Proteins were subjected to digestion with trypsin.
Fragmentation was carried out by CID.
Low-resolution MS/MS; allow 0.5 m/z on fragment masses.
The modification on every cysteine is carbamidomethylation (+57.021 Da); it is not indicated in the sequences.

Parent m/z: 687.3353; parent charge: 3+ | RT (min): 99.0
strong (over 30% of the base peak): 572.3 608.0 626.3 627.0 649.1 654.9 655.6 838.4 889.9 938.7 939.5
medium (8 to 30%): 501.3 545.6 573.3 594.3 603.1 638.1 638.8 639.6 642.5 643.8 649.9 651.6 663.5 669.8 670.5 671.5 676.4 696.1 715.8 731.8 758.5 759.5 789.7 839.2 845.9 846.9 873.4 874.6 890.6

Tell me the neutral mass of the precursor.
Evaluating 3 × (m/z − 1.00728) gives 2058.984 Da.

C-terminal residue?
Arginine (R).

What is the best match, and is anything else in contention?
LASLS[Phospho]EKPPAIDWAYYR, probability 0.95

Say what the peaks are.
501.3 is y3 +YYR | 572.3 is y4 +A | 758.5 is y5 +W | 873.4 is y6 +D | 838.4 is y13++ | 938.7 is y15++ +SL | 594.3 is b11++ | 789.7 is y13-H3PO4++ | 545.6 is b11-H3PO4++ | 603.1 is b12-H3PO4++ | 696.1 is b13-H3PO4++ | 626.3 is y10++ or y15+++ | 654.9 is p-H3PO4+++ | 573.3 is y4 M+1 | 874.6 is y6 M+1

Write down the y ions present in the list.
y3, y4, y5, y6, y13 and y15.

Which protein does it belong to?
ATP synthase peripheral stalk subunit d, mitochondrial (Atp5pd, Q9DCX2), residues 42 to 58.